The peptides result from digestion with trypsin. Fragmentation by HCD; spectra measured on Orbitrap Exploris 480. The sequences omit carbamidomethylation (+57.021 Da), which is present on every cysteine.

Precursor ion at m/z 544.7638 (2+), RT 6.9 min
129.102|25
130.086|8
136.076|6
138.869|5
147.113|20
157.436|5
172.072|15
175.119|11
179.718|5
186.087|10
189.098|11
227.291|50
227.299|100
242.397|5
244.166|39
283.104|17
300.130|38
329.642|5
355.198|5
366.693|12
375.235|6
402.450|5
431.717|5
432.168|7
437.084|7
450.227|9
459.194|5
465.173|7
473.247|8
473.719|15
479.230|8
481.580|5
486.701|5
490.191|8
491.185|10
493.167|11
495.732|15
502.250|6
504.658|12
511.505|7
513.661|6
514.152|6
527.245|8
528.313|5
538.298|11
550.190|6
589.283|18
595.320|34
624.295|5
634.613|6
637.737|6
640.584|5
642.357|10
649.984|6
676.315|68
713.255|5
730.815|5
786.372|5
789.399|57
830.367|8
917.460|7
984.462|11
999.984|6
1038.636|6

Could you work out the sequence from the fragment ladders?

In neutral form, the 2+ precursor at m/z 544.7638 has a mass of 1087.513 Da.

y series from the C-terminal end, starting value H2O + H+ (19.018):
y1 147.113: +128.095 = K
y2 244.166: +97.053 = P
y4 502.250: +258.084 = possibly E + E
y5 589.283: +87.033 = S
y6 676.315: +87.032 = S
y7 789.399: +113.084 = L/I
y8 917.460: +128.061 = Q
How far from the last y ion to MH+? 171.06 = a mass that would fit G + N

From the N-terminus, the b series, with one proton (1.007) as its origin:
b2 172.072: +171.065 = a mass that would fit G + N
b3 300.130: +128.058 = Q

Sequence with mass gaps: [gap 171.065]QLSS[gap 258.084]PK. Read L as L or I.

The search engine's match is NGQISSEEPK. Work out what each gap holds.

171.065 = NG (calculated 171.064)
258.084 = EE (calculated 258.085)
Calculated mass 1087.515 Da; observed 1087.513 Da.

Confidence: firm, 99%
Marked peaks:
* 676.32 = y6
* 789.40 = y7
* 244.17 = y2
* 300.13 = b3
* 129.10 = y1-H2O
* 147.11 = y1
* 589.28 = y5
* 283.10 = b3-NH3
* 172.07 = b2
* 450.23 = y8-H2O++
* 130.09 = y1-NH3
* 479.23 = y9-NH3++
* 917.46 = y8
* 502.25 = y4
* 355.20 = y3-H2O